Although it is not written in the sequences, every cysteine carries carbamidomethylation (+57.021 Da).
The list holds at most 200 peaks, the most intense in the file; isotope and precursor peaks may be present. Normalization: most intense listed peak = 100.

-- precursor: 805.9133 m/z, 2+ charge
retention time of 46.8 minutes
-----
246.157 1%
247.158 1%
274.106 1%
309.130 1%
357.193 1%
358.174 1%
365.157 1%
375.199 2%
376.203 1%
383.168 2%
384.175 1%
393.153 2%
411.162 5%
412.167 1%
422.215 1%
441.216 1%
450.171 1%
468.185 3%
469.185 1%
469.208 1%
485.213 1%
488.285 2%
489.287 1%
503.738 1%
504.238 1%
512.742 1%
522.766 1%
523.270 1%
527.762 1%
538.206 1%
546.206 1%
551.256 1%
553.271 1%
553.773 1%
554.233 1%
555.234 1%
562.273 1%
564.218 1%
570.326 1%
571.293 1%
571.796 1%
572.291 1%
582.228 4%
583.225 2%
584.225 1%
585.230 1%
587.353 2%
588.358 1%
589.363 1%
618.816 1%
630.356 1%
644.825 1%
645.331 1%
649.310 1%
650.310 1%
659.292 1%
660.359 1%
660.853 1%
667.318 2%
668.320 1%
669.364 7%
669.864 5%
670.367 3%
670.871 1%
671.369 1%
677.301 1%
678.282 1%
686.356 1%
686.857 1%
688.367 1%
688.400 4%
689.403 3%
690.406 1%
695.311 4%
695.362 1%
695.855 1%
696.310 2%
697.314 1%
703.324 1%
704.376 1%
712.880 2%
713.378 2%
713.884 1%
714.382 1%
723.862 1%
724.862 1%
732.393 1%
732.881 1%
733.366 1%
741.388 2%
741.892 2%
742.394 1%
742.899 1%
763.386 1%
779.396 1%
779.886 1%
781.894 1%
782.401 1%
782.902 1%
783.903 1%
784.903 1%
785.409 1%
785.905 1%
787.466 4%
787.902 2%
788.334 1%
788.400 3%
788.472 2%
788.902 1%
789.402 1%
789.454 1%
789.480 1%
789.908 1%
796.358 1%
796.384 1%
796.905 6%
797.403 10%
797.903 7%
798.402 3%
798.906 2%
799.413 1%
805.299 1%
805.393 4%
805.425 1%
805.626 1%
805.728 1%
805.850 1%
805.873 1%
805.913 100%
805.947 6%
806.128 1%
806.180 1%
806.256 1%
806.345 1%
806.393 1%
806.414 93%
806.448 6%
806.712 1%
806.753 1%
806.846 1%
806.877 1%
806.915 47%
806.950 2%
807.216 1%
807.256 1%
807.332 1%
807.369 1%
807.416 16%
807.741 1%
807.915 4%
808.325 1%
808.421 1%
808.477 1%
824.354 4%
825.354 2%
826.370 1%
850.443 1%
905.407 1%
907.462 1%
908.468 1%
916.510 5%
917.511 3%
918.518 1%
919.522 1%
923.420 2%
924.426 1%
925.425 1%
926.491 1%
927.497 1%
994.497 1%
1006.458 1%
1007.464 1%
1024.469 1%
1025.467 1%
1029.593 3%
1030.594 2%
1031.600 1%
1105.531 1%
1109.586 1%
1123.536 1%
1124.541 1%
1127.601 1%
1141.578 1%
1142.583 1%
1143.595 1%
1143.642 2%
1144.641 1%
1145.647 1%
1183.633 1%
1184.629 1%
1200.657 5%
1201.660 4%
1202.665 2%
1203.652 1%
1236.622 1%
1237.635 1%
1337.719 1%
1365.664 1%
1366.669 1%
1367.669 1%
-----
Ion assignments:
246.157,y2 +AR
375.199,y3 +E
488.285,y4 +I
587.353,y5 +V
1143.642,y10
1200.657,y11 +G
1337.719,y12 +H
669.364,y12++
712.880,y13++ +S
741.388,y14++ +G
274.106,b3 +(+42.01)-SGS
411.162,b4 +H
468.185,b5 +G
1024.469,b10
512.742,b10++
1123.536,b11 +V
562.273,b11++
1236.622,b12 +I
618.816,b12++
1365.664,b13 +E
357.193,y3-H2O
358.174,y3-NH3
570.326,y5-NH3
1183.633,y11-NH3
660.359,y12-H2O++
660.853,y12-NH3++
704.376,y13-NH3++
732.393,y14-H2O++
732.881,y14-NH3++
393.153,b4-H2O
450.171,b5-H2O
1006.458,b10-H2O
503.738,b10-H2O++
1105.531,b11-H2O
553.271,b11-H2O++
383.168,a4
796.905,parent-H2O++
797.403,parent-NH3++
805.913,parent++
247.158,y2 13C
376.203,y3 13C
384.175,a4 13C
412.167,b4 13C
469.185,b5 13C
489.287,y4 13C
504.238,b10-H2O++ 13C
588.358,y5 13C
589.363,y5 13C2
669.864,y12++ 13C
670.367,y12++ 13C2
670.871,y12++ 13C3
713.378,y13++ 13C
713.884,y13++ 13C2
714.382,y13++ 13C3
741.892,y14++ 13C
742.394,y14++ 13C2
742.899,y14++ 13C3
797.903,parent-NH3++ 13C
798.402,parent-NH3++ 13C2
798.906,parent-NH3++ 13C3
1007.464,b10-H2O 13C
1025.467,b10 13C
1124.541,b11 13C
1144.641,y10 13C
1145.647,y10 13C2
1184.629,y11-NH3 13C
1201.660,y11 13C
1202.665,y11 13C2
1237.635,b12 13C
1366.669,b13 13C
1367.669,b13 13C2
Best hit: (+42.01)-SGSHGTLEVNVIEAR
Probability: 50%
Lower-ranked matches: (+42.01)-SGSHGTLEVNIVEAR - 25%

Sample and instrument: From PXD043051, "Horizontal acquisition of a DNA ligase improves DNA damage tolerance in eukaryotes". The sample comes from Adineta vaga. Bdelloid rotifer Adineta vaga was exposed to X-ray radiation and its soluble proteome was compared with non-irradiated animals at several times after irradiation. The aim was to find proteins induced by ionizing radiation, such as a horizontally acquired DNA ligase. Digestion was done with trypsin. Acquisition was done on timsTOF Pro.